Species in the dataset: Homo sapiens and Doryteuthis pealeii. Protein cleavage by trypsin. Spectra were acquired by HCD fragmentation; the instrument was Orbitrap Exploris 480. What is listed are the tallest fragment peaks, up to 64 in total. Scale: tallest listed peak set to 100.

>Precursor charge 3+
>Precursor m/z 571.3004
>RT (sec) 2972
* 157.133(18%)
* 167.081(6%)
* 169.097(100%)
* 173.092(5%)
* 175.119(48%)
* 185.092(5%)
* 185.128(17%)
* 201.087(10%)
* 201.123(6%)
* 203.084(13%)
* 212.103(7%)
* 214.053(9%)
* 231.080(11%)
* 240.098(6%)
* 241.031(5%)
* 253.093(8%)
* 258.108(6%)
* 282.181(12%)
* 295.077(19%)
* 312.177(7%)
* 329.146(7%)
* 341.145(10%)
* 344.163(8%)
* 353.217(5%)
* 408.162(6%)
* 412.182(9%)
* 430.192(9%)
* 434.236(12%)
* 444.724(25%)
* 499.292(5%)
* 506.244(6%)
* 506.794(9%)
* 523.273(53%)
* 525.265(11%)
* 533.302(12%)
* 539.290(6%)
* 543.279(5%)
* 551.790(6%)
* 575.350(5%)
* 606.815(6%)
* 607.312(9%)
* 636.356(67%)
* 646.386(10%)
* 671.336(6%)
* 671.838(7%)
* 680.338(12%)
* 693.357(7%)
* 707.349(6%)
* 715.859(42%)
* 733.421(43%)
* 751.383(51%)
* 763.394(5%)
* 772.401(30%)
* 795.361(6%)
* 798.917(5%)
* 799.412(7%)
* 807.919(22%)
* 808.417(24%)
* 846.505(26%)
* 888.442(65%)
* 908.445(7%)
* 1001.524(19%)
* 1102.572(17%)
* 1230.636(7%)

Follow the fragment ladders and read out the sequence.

The precursor m/z of 571.3004 at charge 3+ translates to a neutral mass of 1710.879 Da.

Reading from the C-terminal end, the y series starts at water plus a proton (19.018):
y1 175.119: +156.101 = R
y2 312.177: +137.058 = H
y4 523.273: +211.096 = tentatively N + P, order unknown
y5 636.356: +113.083 = L/I
y6 751.383: +115.027 = D
y7 888.442: +137.059 = H
y8 1001.524: +113.082 = L/I
y9 1102.572: +101.048 = T
y10 1230.636: +128.064 = Q
How far from the last y ion to MH+? 481.25 = a gap of unknown composition

Here is the b series, read from the N-terminus and starting from a proton (1.007):
b2 169.097: +168.090 = tentatively A + P, order unknown
b3 282.181: +113.084 = L/I
b4 353.217: +71.036 = A

The complement of y 1230.636 lies 129.04 from b 353.217: E

What the steps support is [gap 168.090]LAEQTLHDL[gap 211.096]HR; they leave the rest open. L is written for L/I.

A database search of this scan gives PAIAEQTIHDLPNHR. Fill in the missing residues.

Gap 168.090 -> PA (168.090)
Gap 211.096 -> PN (211.096)
The peptide's calculated mass is 1710.880 Da.

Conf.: 99%
Marked peaks: AI-28 internal 157.13; b2 169.10; AE-28 internal 173.09; y1 175.12; AI internal 185.13; AE internal 201.09; PN internal 212.10; EQ-18 internal 240.10; HD internal 253.09; EQ internal 258.11; b3 282.18; y2 312.18; AEQ internal 329.15; b4 353.22; AEQT internal 430.19; y7(2+) 444.72; y4-17 506.24; y4 523.27; y9-17(2+) 543.28; y9(2+) 551.79; y10-18(2+) 606.82; y10-17(2+) 607.31; y5 636.36; y11-18(2+) 671.34; y11-18(2+) M+1 671.84; y11(2+) 680.34; b7-18 693.36; y12-17(2+) 707.35; y12(2+) 715.86; y6 751.38; y13-18(2+) 763.39; y13(2+) 772.40; y14-18(2+) 798.92; y14-17(2+) 799.41; y14(2+) 807.92; y14(2+) M+1 808.42; y7 888.44; y8 1001.52; y9 1102.57; y10 1230.64